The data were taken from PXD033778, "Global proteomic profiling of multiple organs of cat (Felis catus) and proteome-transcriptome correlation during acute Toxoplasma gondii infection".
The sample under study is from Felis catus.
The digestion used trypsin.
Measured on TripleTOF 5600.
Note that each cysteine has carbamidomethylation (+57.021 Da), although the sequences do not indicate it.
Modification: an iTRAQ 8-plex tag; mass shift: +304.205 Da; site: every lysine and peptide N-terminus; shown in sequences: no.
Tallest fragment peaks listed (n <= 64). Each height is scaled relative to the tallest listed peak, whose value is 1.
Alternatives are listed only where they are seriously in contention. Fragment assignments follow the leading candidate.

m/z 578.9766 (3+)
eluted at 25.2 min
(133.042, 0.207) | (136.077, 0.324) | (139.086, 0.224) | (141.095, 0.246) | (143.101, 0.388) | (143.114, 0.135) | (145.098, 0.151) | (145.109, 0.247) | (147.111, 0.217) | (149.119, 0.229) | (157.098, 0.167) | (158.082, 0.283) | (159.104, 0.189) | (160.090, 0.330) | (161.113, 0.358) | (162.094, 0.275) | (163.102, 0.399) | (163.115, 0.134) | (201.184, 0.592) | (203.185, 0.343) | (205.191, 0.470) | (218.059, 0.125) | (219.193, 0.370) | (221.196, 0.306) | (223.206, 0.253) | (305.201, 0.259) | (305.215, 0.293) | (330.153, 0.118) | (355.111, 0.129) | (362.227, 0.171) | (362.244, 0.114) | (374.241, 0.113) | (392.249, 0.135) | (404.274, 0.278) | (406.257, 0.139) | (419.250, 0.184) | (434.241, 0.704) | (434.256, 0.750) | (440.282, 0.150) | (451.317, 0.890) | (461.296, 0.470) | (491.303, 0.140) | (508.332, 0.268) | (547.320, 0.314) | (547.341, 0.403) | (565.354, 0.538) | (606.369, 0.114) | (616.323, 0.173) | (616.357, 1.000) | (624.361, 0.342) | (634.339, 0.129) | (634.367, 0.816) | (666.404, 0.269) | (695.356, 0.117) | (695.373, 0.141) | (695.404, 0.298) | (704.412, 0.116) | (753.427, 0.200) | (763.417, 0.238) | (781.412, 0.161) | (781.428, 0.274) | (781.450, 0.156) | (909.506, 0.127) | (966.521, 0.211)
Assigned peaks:
133.042	immonium C(cam)
305.215	tag ion
406.257	a1
434.256	b1
451.317	y1
547.341	b2
565.354	y2
606.369	a3
616.357	b3-18
634.367	b3
666.404	y3
763.417	b4-18
781.450	b4
909.506	b6
ID: EISFAGCTNK, 99%
Precursor error: -8.8 ppm
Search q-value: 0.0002
Observed mass: 1733.908 Da
Order not shown by the fragments: A5-G6